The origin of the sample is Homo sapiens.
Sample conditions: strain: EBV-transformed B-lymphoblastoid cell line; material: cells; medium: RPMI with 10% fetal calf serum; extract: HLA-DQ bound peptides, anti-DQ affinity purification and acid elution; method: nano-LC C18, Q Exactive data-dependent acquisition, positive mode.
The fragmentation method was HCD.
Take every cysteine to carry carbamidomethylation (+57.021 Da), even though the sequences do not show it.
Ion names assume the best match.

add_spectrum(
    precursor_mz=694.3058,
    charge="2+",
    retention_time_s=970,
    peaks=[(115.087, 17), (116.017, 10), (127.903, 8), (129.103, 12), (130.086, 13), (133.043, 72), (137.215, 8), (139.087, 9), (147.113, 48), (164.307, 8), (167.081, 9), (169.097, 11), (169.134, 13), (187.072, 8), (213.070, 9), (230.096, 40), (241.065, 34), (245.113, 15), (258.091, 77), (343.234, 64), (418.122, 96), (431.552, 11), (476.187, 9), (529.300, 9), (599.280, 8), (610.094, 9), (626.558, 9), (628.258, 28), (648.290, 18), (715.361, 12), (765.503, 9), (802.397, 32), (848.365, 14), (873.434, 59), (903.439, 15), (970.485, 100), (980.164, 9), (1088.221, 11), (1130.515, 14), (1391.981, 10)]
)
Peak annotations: {"y1 +K": 147.113, "y3 +PV": 343.234, "y5 +GE": 529.300, "y7 +GE": 715.361, "y8 +S": 802.397, "y9 +A": 873.434, "y10 +P": 970.485, "y11 +C": 1130.515, "b2 +CP": 258.091, "b3 +C": 418.122, "y1-H2O": 129.103, "y1-NH3": 130.086, "a1": 133.043, "a2": 230.096, "internal-PA": 169.097, "internal-GE": 187.072}
Top candidate: CPCPASGEGEPVK - 99%
Mods: only the fixed ones
Molecular formula: C56H90N16O21S2
Explained intensity: 69%
Source protein: WW domain-binding protein 1 (WBP1, Q96G27)
Position in protein: 217-229
Measured neutral mass: 1386.597 Da